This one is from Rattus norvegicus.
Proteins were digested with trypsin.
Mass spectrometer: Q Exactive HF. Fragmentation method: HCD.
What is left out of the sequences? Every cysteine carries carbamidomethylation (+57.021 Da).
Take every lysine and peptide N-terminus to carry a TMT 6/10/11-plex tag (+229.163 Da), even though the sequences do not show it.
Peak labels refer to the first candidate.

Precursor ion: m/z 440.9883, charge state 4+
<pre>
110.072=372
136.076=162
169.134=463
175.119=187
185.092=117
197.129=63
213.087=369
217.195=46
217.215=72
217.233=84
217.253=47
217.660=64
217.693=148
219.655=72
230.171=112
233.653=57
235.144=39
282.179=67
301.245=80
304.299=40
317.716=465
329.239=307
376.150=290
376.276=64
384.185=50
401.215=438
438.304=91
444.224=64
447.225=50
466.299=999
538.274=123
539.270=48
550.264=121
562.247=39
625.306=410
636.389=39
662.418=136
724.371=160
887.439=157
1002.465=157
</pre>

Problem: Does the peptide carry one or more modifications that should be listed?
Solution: No modification to report.

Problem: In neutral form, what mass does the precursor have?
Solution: With 1.00728 as the proton mass, (m/z − 1.00728) × 4 = 1759.924 Da.

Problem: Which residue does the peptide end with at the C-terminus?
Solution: That is arginine (R).

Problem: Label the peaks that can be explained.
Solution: 110.072 immonium H, 136.076 immonium Y, 169.134 int PV-CO, 175.119 y1, 185.092 int PD-CO, 197.129 int PV, 213.087 int PD, 230.171 tag ion, 233.653 b2²⁺, 282.179 b3²⁺, 301.245 a1, 329.239 b1, 376.150 int PDY, 384.185 y3-NH3, 401.215 y3, 438.304 a2, 444.224 y7²⁺, 466.299 b2, 538.274 y4, 550.264 y9²⁺, 625.306 y5, 662.418 b4, 724.371 y6, 887.439 y7, 1002.465 y8

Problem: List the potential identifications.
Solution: VHPVPDYVSHPER - 0.99

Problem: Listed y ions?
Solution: y1, y3, y4, y5, y6, y7, y8 and y9.

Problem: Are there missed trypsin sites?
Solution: The peptide contains none.

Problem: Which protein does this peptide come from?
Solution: U5 small nuclear ribonucleoprotein TSSC4 (Tssc4, Q5XIB1), residues 146 to 158.

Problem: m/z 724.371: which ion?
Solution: Peak at m/z 724.371, assigned y6: the last 6 residues (VSHPER), charge 1+.